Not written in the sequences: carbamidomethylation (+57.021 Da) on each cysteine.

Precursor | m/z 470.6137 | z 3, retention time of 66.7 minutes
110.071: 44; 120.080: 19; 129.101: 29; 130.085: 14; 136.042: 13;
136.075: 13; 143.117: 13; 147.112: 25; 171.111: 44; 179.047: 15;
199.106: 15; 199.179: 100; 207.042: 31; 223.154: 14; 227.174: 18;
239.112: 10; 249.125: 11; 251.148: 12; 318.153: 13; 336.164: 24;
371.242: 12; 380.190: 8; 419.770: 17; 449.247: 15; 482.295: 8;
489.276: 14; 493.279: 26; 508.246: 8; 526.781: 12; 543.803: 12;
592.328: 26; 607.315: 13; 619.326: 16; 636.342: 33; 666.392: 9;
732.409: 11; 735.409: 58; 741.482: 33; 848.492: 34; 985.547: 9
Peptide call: LIPTHIVFGERK [0.99]
Chemical formula: C66H108N18O16
Precursor error: +0.1 ppm
Share of listed intensity explained: 71%
Bonds covered: 8 of 11
Neutral mass: 1408.819 Da
Annotation:
  199.179 a2
  735.409 y6
  110.071 H immonium
  171.111 internal PT-CO
  848.492 y7
  636.342 y5
  129.101 y1-H2O
  592.328 y10²⁺
  493.279 y8²⁺
  147.112 y1
  336.164 internal PTH
  120.080 F immonium
  227.174 b2
  199.106 internal PT
  449.247 internal IPTH
  489.276 y4
  223.154 internal HI-CO
  130.085 y1-NH3
  318.153 internal PTH-H2O
  543.803 y9²⁺
  251.148 internal HI
  239.112 internal TH
  985.547 y8

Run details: The protease here was trypsin. The instrument in this experiment was Q Exactive Plus; ions were fragmented by HCD.